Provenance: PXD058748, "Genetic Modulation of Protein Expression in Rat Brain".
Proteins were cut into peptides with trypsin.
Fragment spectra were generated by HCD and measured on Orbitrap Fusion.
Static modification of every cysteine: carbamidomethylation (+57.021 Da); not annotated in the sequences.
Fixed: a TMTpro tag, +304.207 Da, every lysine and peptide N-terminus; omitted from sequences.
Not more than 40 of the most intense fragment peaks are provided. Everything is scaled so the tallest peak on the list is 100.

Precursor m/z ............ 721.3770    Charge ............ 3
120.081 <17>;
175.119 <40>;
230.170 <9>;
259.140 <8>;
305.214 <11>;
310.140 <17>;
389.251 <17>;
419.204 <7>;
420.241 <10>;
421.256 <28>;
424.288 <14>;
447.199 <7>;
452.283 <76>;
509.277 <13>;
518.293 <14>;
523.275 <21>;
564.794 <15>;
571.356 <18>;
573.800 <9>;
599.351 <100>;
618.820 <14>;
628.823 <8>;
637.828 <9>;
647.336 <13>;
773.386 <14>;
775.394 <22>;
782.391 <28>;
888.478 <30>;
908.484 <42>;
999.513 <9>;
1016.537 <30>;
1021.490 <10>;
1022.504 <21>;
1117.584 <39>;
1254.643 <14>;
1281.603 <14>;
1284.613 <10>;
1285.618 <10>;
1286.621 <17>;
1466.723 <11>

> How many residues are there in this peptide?
Residues: 15.

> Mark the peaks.
175.119 [y1+ +R]; 389.251 [y3+ +LT]; 518.293 [y4+ +E]; 647.336 [y5+ +E]; 775.394 [y6+ +Q]; 888.478 [y7+ +L]; 1016.537 [y8+ +Q]; 1117.584 [y9+ +T]; 1254.643 [y10+ +H]; 1466.723 [y12+ +PD]; 782.391 [y13++ +P]; 452.283 [b1+ +F]; 599.351 [b2+ +F]; 908.484 [b5+ +PPD]; 523.275 [b6++ +H]; 573.800 [b7++ +T]; 637.828 [b8++ +Q]; 259.140 [y2-NH3+]; 999.513 [y8-NH3+]; 618.820 [y10-H2O++]; 773.386 [y13-H2O++]; 564.794 [b7-H2O++]; 628.823 [b8-H2O++]; 424.288 [a1+]; 571.356 [a2+]; 310.140 [internal PPD]; 447.199 [internal PPDH]; 120.081 [Imm-F]; 305.214 [whole tag]

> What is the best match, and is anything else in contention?
FFPPDHTQLQEELTR
Chance of being right: 99%

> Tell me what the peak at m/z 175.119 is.
The ion observed at m/z 175.119 is y1+. It represents the last residue (R), charge 1+.

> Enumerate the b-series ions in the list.
b1, b2, b5, b6, b7 and b8.

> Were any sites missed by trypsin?
Zero missed sites.